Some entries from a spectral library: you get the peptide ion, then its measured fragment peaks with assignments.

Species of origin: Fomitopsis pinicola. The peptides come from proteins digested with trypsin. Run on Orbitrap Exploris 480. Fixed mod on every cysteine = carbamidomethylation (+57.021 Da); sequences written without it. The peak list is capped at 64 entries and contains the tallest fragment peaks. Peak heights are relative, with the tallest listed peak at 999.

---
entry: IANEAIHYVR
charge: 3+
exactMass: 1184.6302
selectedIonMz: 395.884
ions:
  - [120.081, 242]
  - [129.052, 187]
  - [129.102, 763]
  - [130.087, 352]
  - [136.075, 143, "imm Y"]
  - [143.118, 272]
  - [147.113, 344]
  - [157.134, 396, "a2"]
  - [158.093, 127, "y1-NH3"]
  - [159.092, 895]
  - [169.062, 120]
  - [170.061, 133]
  - [171.077, 169]
  - [171.113, 123]
  - [175.118, 511, "y1"]
  - [185.129, 145, "b2"]
  - [186.088, 233]
  - [208.954, 124]
  - [210.949, 117]
  - [213.004, 94]
  - [217.134, 241]
  - [226.537, 999]
  - [226.569, 563]
  - [244.094, 210]
  - [274.188, 134, "y2"]
  - [279.897, 229]
  - [282.903, 117]
  - [287.659, 208, "y4^2"]
  - [294.182, 195]
  - [297.907, 142]
  - [301.870, 330]
  - [315.130, 295, "internal ANE"]
  - [319.878, 238]
  - [324.139, 109]
  - [344.202, 166, "y5^2"]
  - [349.193, 112]
  - [373.885, 174]
  - [391.235, 435]
  - [391.892, 151]
  - [413.866, 173]
  - [435.238, 230, "y7-H2O^2"]
  - [437.253, 334, "y3"]
  - [446.272, 178]
  - [447.276, 199]
  - [492.745, 118, "y8-NH3^2"]
  - [506.744, 130]
  - [541.346, 106]
  - [574.305, 640, "y4"]
  - [577.310, 186]
  - [611.277, 178]
  - [617.383, 408]
  - [687.397, 445, "y5"]
  - [758.434, 442, "y6"]
  - [887.477, 223, "y7"]
Reliability: 99%

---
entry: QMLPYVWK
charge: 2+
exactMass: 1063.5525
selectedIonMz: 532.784
ions:
  - [120.081, 289]
  - [129.102, 488, "y1-H2O"]
  - [130.086, 283, "y1-NH3"]
  - [136.076, 239, "imm Y"]
  - [147.113, 361, "y1"]
  - [159.092, 534, "imm W"]
  - [163.205, 106]
  - [167.082, 350]
  - [174.434, 106]
  - [174.453, 92]
  - [175.118, 91]
  - [184.108, 217]
  - [200.140, 165]
  - [214.102, 175]
  - [226.540, 999]
  - [226.572, 322]
  - [227.903, 89]
  - [232.112, 160, "a2"]
  - [233.128, 174, "internal PY-CO"]
  - [242.097, 235, "b2-H2O"]
  - [260.106, 140, "b2"]
  - [261.123, 373, "internal PY"]
  - [307.632, 87]
  - [316.165, 90, "y2-NH3"]
  - [333.193, 629, "y2"]
  - [346.692, 192, "y5^2"]
  - [347.191, 231]
  - [355.181, 314, "b3-H2O"]
  - [360.192, 253, "internal PYV"]
  - [373.188, 117, "b3"]
  - [432.267, 121, "y3"]
  - [449.209, 102]
  - [523.778, 153, "precursor-H2O^2"]
  - [541.086, 105]
  - [563.329, 107]
  - [595.321, 131, "y4"]
  - [615.298, 207, "b5-H2O"]
  - [616.289, 108, "b5-NH3"]
  - [692.373, 691, "y5"]
  - [805.459, 114, "y6"]
  - [971.108, 100]
Reliability: 99%

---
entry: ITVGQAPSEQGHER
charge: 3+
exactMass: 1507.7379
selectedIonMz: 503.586
ions:
  - [129.102, 63]
  - [136.039, 24]
  - [136.076, 22]
  - [142.123, 40]
  - [147.113, 30]
  - [149.045, 340]
  - [150.046, 39]
  - [154.050, 35]
  - [157.097, 21]
  - [158.964, 26]
  - [167.055, 390]
  - [168.056, 20]
  - [169.061, 32]
  - [173.129, 94]
  - [175.119, 53, "y1"]
  - [186.087, 124]
  - [187.144, 111, "a2"]
  - [197.128, 66, "b2-H2O"]
  - [201.124, 32]
  - [215.139, 82, "b2"]
  - [221.084, 77]
  - [226.529, 34]
  - [226.560, 125]
  - [235.074, 27]
  - [239.095, 150]
  - [257.125, 43]
  - [258.146, 21]
  - [276.155, 19]
  - [281.051, 244]
  - [285.158, 52]
  - [299.062, 999]
  - [302.135, 28]
  - [326.968, 46]
  - [339.091, 16]
  - [341.019, 42]
  - [342.018, 17]
  - [344.976, 239]
  - [359.028, 191]
  - [364.117, 26]
  - [415.037, 421]
  - [460.251, 54]
  - [470.216, 128, "y8^2"]
  - [472.240, 21]
  - [486.291, 42]
  - [498.243, 42, "y4"]
  - [505.739, 57, "y9^2"]
  - [531.290, 60]
  - [572.304, 32]
  - [598.278, 20, "y11^2"]
  - [626.304, 41, "y5"]
  - [643.343, 37]
  - [644.375, 42]
  - [671.370, 18]
  - [755.347, 30, "y6"]
  - [773.413, 71]
  - [782.396, 20]
  - [825.360, 17, "y7-NH3"]
  - [842.377, 33, "y7"]
  - [843.392, 25]
  - [922.404, 19, "y8-NH3"]
  - [939.427, 334, "y8"]
  - [1010.450, 72, "y9"]
  - [1011.475, 28]
  - [1195.533, 21, "y11"]
Reliability: 99%